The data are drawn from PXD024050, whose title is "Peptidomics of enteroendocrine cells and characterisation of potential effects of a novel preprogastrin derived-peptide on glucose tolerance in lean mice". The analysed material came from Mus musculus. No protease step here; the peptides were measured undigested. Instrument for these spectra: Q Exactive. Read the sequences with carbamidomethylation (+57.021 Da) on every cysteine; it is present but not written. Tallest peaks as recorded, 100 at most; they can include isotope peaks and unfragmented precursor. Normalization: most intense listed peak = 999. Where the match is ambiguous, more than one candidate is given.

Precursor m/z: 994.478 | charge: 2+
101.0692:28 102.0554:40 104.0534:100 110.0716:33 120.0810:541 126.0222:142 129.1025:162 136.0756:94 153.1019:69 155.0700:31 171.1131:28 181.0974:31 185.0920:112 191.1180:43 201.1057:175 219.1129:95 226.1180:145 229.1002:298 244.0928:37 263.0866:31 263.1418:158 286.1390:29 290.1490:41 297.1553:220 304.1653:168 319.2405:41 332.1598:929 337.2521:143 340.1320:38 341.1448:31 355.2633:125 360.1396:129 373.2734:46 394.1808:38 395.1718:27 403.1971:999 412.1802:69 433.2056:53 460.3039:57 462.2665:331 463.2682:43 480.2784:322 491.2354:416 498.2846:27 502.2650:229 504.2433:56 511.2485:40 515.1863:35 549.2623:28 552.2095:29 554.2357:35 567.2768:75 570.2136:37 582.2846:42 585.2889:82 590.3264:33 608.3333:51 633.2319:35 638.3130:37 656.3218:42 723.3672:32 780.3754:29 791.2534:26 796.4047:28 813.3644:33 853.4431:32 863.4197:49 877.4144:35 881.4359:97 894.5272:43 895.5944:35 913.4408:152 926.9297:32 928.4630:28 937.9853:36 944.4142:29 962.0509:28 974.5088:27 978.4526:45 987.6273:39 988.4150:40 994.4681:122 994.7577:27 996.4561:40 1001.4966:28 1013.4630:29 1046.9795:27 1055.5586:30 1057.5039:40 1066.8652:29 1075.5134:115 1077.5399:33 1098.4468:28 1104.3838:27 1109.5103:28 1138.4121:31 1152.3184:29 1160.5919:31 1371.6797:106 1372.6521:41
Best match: [Acetyl]-AAFAVDPQAPTLGSEPMML (prob. 0.99)
Formula: C88H138N20O28S2 | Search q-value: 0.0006 | From protein: Nucleoporin NUP35 (Nup35, Q8R4R6) | Residues: 2-20 | Taxon: Mus musculus | Neutral mass: 1986.941 Da
What each peak is: 403.1971: b4, 332.1598: b3, 120.0810: F immonium, 491.2354: y4, 229.1002: internal PM, 502.2650: b5, 297.1553: internal PQA, 201.1057: internal PM-28, 304.1653: a3, 263.1418: y2, 913.4408: b9, 226.1180: internal PQ, 360.1396: internal PMM, 1075.5134: y10, 185.0920: b2, 104.0534: M immonium, 219.1129: internal AF, 585.2889: internal PTLGSE, 412.1802: internal DPQA, 433.2056: internal FAVD, 978.4526: y9, 191.1180: internal AF-28, 290.1490: internal AFA, 102.0554: E immonium, 1057.5039: y10-18, 394.1808: y3, 877.4144: y8, 341.1448: internal DPQ, 263.0866: internal MM, 286.1390: internal AVD, 171.1131: internal AV, 101.0692: Q immonium